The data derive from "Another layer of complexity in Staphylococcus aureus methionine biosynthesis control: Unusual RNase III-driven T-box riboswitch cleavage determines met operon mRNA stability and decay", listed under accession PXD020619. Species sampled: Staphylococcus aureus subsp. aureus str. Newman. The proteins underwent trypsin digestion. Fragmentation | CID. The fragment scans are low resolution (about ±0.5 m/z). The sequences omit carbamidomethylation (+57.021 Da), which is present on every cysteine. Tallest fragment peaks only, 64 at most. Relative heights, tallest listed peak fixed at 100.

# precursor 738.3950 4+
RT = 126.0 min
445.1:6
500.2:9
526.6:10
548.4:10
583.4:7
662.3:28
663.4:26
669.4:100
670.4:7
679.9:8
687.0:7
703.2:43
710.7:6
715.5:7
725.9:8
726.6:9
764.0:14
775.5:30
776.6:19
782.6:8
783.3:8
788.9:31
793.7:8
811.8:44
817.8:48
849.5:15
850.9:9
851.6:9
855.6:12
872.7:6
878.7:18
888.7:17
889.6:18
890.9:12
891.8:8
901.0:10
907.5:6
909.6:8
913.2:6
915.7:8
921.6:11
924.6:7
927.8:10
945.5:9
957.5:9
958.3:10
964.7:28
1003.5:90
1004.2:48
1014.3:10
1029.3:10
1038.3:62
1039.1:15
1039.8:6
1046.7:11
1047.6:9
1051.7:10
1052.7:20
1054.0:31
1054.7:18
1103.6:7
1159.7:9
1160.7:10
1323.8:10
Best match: VAESLSGTVTPQGFFAIIEK(+8)PHYDISK(+8), 90%
Molecular formula: C123[13C]12H208N28[15N]4O41 | Backbone bonds with an ion: 10 of 26 | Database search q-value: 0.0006 | Species: Staphylococcus aureus | Precursor neutral mass: 2949.551 Da
Identified fragments:
b5 500.2
y13+++ 526.6
y17+++ 669.4
y18+++ 703.2
y12++ 715.5
y13++ or y21+++ 788.9
y22+++ 817.8
y7-H2O or y23-H2O+++ 849.5
y23+++ 855.6
y15++ 890.9
b18-H2O++ 901.0
y25+++ 927.8
b10 945.5
y8 or y17++ 1003.5
y18++ 1054.0
y19++ 1103.6
b22++ 1159.7